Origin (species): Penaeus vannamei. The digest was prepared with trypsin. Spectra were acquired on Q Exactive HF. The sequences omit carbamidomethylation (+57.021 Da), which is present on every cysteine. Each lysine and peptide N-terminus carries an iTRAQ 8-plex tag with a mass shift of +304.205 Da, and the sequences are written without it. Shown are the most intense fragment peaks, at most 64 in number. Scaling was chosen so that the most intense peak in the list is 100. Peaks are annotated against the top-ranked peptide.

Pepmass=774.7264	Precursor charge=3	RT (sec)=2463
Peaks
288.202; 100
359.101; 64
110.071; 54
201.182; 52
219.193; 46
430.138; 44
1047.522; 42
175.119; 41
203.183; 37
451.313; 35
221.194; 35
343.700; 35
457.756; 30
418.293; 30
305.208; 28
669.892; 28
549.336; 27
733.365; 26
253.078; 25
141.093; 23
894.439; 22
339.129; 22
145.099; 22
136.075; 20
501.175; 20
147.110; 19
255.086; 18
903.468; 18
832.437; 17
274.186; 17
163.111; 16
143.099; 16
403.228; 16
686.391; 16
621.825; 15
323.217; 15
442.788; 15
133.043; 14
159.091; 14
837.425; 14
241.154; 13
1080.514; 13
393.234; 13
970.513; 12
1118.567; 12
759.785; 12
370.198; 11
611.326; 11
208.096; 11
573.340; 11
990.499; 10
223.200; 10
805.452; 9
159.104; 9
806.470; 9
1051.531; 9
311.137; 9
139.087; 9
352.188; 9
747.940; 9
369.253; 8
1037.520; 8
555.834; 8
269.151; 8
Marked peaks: y1+ at 175.12, y2+ at 288.20, y3+ at 403.23, y5+ at 611.33, y7+ at 837.43, y8+ at 894.44, y9+ at 1080.51, b1+ at 418.29, b2+ at 549.34, b3+ at 686.39, b3++ at 343.70, b4++ at 393.23, b5++ at 457.76, b8++ at 621.83, imm(H) at 110.07, imm(W) at 159.09
Peptide: IMHVEVNDWGPEHADLR
Posterior probability: 99%
Mass error: +1.9 ppm
Bond coverage: 12 of 16
Organism: Penaeus vannamei